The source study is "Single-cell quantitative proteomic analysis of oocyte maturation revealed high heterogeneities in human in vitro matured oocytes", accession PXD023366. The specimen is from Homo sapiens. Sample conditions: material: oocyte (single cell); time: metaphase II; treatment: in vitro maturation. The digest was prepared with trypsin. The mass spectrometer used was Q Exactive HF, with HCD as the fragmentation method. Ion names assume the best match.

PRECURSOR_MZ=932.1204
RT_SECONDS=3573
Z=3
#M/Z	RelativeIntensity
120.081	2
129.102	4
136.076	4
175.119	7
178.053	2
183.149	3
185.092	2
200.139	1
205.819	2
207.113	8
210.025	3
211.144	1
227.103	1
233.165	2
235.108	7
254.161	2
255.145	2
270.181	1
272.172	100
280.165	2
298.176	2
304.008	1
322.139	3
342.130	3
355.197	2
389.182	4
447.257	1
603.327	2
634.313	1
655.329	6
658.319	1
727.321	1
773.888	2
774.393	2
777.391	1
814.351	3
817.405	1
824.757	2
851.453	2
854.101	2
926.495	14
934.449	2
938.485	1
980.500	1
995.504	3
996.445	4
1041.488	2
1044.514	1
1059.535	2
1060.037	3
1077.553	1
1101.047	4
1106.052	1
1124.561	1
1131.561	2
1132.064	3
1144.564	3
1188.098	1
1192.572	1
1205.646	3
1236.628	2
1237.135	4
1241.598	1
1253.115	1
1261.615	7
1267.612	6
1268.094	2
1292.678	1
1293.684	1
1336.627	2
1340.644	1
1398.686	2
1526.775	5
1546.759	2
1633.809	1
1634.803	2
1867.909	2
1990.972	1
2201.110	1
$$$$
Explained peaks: 175.119: y1 +R; 727.321: y6; 814.351: y7 +S; 1041.488: y9 +NL; 1241.598: y11 +SL; 1132.064: y21^2; 1267.612: y23^2 +C(cam)E(-h2o); 777.391: b14^2; 1867.909: b17 +SLN; 934.449: b17^2; 233.165: a2; 120.081: imm. F
Candidates:
1) FLC(cam)E(-h2o)ALGRPDGNLQSLNLSGC(cam)SFTR (0.35)
2) FLC(cam)EALGRPD(-h2o)GNLQSLNLSGC(cam)SFTR (0.05)